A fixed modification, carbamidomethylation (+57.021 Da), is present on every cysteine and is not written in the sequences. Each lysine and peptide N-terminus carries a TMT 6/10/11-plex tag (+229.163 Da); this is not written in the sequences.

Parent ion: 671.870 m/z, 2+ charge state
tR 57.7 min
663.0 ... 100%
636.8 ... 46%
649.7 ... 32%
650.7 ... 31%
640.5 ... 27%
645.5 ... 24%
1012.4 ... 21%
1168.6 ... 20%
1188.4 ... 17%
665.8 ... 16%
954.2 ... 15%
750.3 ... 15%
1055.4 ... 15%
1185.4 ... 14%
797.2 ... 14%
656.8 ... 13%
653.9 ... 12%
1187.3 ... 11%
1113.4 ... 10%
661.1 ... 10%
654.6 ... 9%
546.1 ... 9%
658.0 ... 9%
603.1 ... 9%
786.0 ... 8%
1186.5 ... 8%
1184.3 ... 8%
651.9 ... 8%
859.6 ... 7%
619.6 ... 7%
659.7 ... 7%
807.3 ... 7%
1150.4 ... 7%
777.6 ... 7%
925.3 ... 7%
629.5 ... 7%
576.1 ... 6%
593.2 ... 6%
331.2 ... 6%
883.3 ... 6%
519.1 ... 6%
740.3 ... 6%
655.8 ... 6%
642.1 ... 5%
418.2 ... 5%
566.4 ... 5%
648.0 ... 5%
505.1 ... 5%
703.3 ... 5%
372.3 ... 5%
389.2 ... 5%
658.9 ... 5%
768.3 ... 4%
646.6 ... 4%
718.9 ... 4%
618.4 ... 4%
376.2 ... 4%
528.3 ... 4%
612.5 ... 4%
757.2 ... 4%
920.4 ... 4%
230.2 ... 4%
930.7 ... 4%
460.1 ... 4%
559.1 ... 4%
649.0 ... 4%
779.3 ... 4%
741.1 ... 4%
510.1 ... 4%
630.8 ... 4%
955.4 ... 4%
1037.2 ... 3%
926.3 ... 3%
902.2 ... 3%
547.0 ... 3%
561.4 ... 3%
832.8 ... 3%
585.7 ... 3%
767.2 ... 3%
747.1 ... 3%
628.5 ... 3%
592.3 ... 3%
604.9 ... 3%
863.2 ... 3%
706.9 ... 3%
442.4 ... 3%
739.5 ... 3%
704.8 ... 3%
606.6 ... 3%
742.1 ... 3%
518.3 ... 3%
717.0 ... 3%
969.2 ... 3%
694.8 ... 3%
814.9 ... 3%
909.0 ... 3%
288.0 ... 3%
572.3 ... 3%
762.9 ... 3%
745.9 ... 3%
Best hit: TSQGFGFTLR [99%]
Formula: C58[13C]4H96N15[15N]O17
Calculated mass: 1341.7244 Da
Source protein: Rho GTPase-activating protein 21 (Arhgap21, Q6DFV3)
Location: 62-71
Species: Mus musculus
Precursor neutral mass: 1341.725 Da
Stretches of unproven order: none
Marked peaks:
| m/z | ion |
|---|---|
| 288.0 | y2 |
| 331.2 | b1 |
| 389.2 | y3 |
| 418.2 | b2 |
| 546.1 | b3 |
| 547.0 | b3 iso1 |
| 593.2 | y5 |
| 603.1 | b4 |
| 663.0 | precursor-H2O++ |
| 740.3 | y6 |
| 750.3 | b5 |
| 797.2 | y7 |
| 807.3 | b6 |
| 925.3 | y8 |
| 926.3 | y8 iso1 |
| 954.2 | b7 |
| 1012.4 | y9 |
| 1055.4 | b8 |
| 1150.4 | b9-H2O |
| 1168.6 | b9 |

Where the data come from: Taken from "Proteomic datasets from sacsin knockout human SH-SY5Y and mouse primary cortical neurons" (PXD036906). Organism of origin: Mus musculus. The study asks how loss of sacsin, the protein mutated in the inherited cerebellar ataxia ARSACS, causes cellular deficits. Sacsin knockout and wild type human SH-SY5Y cells and mouse primary cortical neurons were profiled by proteome, phosphoproteome, kinome and surfaceome analyses. The single run here is a TMT-multiplexed primary neuron proteome search result that combines both genotypes. Digestion of the proteins employed trypsin. Spectra were acquired by CID fragmentation. Low-resolution MS/MS; allow 0.5 m/z on fragment masses.